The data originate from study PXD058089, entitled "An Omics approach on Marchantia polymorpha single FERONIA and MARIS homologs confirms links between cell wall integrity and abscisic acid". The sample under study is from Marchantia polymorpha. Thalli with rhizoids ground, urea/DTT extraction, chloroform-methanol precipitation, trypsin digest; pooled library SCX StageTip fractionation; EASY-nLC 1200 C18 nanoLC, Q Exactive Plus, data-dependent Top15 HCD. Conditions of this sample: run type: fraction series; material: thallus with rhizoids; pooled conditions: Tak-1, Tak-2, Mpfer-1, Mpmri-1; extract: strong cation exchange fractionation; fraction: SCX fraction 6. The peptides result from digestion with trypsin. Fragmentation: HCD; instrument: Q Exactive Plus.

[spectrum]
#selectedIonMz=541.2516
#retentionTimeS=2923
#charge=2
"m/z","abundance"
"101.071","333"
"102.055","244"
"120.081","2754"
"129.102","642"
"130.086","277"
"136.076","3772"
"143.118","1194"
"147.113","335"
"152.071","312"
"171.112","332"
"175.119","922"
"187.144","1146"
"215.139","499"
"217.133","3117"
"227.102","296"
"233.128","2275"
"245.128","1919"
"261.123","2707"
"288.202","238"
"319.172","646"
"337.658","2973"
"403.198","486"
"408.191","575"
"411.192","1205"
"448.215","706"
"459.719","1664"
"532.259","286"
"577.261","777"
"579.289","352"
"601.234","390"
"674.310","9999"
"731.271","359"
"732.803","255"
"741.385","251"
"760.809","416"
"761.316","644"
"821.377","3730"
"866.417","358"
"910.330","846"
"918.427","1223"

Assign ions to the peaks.
175.119 -> y1 +R, 319.172 -> y3 +GS, 448.215 -> y4 +E, 577.261 -> y5 +E, 674.310 -> y6 +P, 337.658 -> y6++, 821.377 -> y7 +F, 411.192 -> y7++, 918.427 -> y8 +P, 459.719 -> y8++, 261.123 -> b2 +YP, 408.191 -> b3 +F, 233.128 -> a2, 217.133 -> int(PF-CO), 227.102 -> int(PE), 245.128 -> int(PF), 102.055 -> imm(E), 120.081 -> imm(F), 136.076 -> imm(Y)

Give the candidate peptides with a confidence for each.
#1 YPFPEEGSR | 99%

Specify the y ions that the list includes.
y1, y3, y4, y5, y6, y7 and y8.

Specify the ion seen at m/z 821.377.
At m/z 821.377: y7, corresponding to the last 7 residues (FPEEGSR), charge 1+.

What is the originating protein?
V-type proton ATPase subunit a (AXG93_1971s1020, A0A176WJ14), residues 260 to 268 (not unique: other genes encoding it, 1).